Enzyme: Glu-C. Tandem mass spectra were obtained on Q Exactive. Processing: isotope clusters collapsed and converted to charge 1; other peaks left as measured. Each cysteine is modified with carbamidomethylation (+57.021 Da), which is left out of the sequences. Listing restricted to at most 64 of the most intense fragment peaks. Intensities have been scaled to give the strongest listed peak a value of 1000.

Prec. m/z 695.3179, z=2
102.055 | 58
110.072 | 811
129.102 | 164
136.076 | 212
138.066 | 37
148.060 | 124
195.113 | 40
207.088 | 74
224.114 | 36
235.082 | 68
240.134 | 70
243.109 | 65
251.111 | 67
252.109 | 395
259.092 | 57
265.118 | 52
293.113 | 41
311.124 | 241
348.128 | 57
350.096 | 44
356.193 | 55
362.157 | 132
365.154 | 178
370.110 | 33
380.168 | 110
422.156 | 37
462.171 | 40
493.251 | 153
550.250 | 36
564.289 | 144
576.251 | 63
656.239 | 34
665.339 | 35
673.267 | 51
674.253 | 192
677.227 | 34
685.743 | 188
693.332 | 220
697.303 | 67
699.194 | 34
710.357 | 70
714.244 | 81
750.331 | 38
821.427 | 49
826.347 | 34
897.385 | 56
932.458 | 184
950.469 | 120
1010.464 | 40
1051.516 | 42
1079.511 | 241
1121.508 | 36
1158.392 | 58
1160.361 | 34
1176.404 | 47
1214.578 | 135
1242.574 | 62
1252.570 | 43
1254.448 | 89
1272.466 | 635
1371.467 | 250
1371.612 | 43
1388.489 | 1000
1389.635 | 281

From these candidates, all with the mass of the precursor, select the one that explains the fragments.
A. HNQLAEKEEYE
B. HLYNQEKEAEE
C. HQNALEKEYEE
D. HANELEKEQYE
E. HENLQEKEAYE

Select A (HNQLAEKEEYE).

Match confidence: 0.99
Peak annotations:
imm(H)	110.072
b2	252.109
p	1389.635
b9	1079.511
y2	311.124
b6	693.332
imm(Y)	136.076
b8-H2O	932.458
b4	493.251
b5	564.289
a10	1214.578
b3-H2O	362.157
y1	148.060
b8	950.469
b3	380.168
b2-NH3	235.082
y5	697.303
int. NQ	243.109
b10	1242.574
imm(E)	102.055
int. EE	259.092
y7	897.385
int. NQL	356.193
b7	821.427
y10	1252.570
a9	1051.516
y2-H2O	293.113
y8	1010.464
y3-H2O	422.156
int. KEEY	550.250
y9-NH3	1121.508
a2	224.114
a6	665.339
y6	826.347